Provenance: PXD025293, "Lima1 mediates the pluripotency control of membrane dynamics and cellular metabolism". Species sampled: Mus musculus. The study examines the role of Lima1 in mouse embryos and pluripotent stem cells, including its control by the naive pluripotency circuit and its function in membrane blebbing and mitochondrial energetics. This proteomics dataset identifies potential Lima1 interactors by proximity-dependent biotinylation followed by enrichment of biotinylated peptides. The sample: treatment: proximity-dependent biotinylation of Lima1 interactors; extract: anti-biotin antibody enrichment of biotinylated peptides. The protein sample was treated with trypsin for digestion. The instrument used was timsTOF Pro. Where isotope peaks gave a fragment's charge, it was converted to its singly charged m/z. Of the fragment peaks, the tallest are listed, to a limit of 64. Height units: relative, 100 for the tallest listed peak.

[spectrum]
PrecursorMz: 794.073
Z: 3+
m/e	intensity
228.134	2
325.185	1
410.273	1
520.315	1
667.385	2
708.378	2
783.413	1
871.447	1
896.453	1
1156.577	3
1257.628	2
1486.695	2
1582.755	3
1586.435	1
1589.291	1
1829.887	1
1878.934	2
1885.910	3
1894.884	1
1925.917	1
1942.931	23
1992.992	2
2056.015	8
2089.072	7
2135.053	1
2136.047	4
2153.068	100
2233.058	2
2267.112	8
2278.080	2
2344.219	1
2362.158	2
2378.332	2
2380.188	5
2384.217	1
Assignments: y4 (520.315), y5 (667.385), y7 (896.453), y13 (1582.755), y16 (1885.910), y17 (1942.931), y18 (2056.015), y19 (2153.068), y20 (2267.112), b2 (228.134), b3 (325.185), y17-CH4SO (1878.934), y17-NH3 (1925.917), y19-CH4SO (2089.072), y19-H2O (2135.053), y19-NH3 (2136.047), prec (2380.188)
What it could be:
1. INPLGGFVHYGEVTNDFIM[Oxidation]LK: good, 90%
Formula: C110H166N26O31S; Monoisotopic mass: 2379.1933 Da; Explained intensity: 86%; Bond coverage: 9 of 20; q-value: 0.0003; Neutral mass: 2379.197 Da; Termini: one end was not made by the enzyme; Stretches of unproven order: G6-V8, H9-T14, N15-D16, I18-K21